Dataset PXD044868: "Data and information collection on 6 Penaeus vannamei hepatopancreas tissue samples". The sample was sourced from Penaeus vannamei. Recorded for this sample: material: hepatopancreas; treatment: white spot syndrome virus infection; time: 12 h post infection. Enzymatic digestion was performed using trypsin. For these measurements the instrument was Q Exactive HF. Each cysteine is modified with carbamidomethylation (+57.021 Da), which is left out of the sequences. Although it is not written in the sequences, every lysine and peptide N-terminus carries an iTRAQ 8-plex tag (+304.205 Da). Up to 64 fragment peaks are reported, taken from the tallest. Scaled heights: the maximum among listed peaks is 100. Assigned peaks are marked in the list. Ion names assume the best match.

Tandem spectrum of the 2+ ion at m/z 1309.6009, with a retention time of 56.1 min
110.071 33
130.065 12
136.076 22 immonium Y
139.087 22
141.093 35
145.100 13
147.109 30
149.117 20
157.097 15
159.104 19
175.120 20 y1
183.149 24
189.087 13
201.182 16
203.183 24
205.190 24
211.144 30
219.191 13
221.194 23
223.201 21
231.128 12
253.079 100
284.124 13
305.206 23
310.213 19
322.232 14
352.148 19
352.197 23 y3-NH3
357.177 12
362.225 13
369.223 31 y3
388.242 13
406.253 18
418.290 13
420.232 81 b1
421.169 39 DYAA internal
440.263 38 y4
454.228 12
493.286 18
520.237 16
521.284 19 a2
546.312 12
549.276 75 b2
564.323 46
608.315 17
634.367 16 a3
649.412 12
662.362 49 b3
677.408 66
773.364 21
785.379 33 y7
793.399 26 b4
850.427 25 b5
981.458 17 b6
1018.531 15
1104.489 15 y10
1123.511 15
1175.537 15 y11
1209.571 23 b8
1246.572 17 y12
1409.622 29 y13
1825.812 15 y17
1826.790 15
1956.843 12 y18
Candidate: DEIMGMLDYAAGFDESEAPPR
Probability correct: 0.99
Alternative assignments: nothing close
Molecular formula: C106[13C]7H172N27[15N]O39S2 | Calculated mass: 2617.1983 Da | Bond coverage: 14 of 20 | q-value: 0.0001 | Protein: Peptidase M60 domain-containing protein (C7M84_018877, A0A423SGE8) | Residues: 503-523 | Observed mass: 2617.187 Da | Specificity: one end was not made by the enzyme | Residues the ladder does not order: L7-D8, G12-D14, E15-E17